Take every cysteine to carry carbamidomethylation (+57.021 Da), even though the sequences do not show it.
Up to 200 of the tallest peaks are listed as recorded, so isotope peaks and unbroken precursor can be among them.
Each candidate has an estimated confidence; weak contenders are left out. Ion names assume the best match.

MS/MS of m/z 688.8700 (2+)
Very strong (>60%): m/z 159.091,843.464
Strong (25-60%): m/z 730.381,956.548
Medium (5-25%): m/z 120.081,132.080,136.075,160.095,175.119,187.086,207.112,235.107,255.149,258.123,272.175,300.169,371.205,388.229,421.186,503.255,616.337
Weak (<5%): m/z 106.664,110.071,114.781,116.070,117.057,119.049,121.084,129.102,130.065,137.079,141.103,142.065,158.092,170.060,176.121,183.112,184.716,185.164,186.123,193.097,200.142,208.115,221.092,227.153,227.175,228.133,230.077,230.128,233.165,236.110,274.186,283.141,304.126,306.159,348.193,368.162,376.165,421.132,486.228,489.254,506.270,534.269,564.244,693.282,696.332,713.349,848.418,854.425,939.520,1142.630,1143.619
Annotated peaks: no assignments
Best candidate: no confident match
Observed mass: 1375.725 Da

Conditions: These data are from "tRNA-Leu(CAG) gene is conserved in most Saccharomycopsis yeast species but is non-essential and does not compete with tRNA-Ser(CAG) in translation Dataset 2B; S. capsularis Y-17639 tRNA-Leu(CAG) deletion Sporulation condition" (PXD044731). The sample was obtained from Saccharomycopsis capsularis. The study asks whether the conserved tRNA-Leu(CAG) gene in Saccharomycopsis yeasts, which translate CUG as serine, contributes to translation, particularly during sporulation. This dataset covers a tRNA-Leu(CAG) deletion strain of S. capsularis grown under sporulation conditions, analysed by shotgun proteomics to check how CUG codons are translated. Recorded for this sample: strain: NRRL Y-17639; genotype: tRNA-Leu(CAG) deletion; material: cells; treatment: sporulation condition; medium: YM agar; time: 24 days at 25 °C. Enzyme used for proteolysis: trypsin. Mass spectrometer: Q Exactive. Note that fragments of known charge are reported as if singly charged.